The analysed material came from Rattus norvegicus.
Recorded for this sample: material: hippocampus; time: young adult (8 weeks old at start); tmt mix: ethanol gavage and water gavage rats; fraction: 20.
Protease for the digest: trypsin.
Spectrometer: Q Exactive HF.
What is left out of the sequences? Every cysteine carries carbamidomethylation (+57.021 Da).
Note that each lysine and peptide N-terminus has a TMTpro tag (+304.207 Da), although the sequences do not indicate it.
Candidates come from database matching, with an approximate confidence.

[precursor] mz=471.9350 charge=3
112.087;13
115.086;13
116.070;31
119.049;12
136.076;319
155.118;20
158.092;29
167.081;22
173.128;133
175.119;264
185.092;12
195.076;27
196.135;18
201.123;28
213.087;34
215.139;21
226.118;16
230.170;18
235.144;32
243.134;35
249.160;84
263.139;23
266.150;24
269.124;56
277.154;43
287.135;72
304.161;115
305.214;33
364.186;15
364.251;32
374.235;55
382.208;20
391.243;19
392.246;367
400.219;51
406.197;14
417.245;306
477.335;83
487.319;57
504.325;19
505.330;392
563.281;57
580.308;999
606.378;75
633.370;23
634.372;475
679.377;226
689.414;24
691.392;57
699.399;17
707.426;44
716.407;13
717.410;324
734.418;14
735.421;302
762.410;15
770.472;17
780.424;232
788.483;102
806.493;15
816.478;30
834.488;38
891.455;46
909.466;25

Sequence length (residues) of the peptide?
It has 9 residues.

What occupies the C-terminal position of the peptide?
It is arginine (R).

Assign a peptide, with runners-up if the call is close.
SLETVYLER (confidence 0.99)

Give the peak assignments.
immonium R-NH3 at 112.087 | immonium Y at 136.076 | y1-NH3 at 158.092 | internal TV-CO at 173.128 | y1 at 175.119 | internal TV at 201.123 | internal LE-CO at 215.139 | internal VY-CO at 235.144 | internal LE at 243.134 | internal YL-CO at 249.160 | internal VY at 263.139 | internal YL at 277.154 | y2-NH3 at 287.135 | y2 at 304.161 | tag ion at 305.214 | internal TVY at 364.186 | a1 at 364.251 | b1 at 392.246 | y3-NH3 at 400.219 | internal YLE at 406.197 | y3 at 417.245 | a2 at 477.335 | b2-H2O at 487.319 | b2 at 505.330 | y4-NH3 at 563.281 | y4 at 580.308 | a3 at 606.378 | b3 at 634.372 | y5 at 679.377 | a4 at 707.426 | b4-H2O at 717.410 | b4 at 735.421 | y6-H2O at 762.410 | y6 at 780.424 | a5 at 806.493 | b5-H2O at 816.478 | b5 at 834.488 | y7-H2O at 891.455 | y7 at 909.466

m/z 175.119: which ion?
Identity of m/z 175.119: y1 - the last residue (R), charge 1+.